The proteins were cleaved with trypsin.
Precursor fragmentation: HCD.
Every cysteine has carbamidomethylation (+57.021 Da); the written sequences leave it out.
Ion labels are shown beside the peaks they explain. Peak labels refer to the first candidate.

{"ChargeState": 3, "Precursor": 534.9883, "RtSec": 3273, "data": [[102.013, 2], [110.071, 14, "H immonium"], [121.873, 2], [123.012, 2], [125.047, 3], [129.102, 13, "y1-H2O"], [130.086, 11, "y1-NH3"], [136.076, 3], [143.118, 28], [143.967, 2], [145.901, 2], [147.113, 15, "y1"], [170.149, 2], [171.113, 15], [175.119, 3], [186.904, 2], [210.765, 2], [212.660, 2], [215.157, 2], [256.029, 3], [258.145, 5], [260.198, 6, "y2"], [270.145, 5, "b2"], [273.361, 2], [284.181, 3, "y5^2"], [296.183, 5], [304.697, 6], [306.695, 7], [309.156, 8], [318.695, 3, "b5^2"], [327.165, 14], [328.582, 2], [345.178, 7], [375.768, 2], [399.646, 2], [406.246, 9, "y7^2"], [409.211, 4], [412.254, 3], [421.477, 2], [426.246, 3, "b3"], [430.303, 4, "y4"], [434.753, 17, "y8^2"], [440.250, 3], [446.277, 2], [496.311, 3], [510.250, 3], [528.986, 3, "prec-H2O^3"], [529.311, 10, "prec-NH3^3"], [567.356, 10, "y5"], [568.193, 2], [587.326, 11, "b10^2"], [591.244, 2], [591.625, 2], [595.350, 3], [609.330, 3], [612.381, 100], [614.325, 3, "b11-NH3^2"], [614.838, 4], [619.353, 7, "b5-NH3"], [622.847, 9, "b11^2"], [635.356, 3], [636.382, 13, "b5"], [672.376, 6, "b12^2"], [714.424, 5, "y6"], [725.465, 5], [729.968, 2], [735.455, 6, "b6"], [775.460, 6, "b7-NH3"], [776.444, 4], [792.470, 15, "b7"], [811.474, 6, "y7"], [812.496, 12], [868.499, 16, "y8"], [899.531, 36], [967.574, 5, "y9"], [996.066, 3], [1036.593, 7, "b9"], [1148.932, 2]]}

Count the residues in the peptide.
Its length is 14 residues.

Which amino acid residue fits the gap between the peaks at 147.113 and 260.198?
The match is leucine or isoleucine (L/I): gap 113.085, residue mass 113.084.

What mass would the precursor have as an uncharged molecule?
In daltons, 1601.943, from (m/z − 1.00728) × 3.

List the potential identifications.
[Acetyl]-QVRPIVGPFHAVLK
Certainty: confident
Close rivals: none close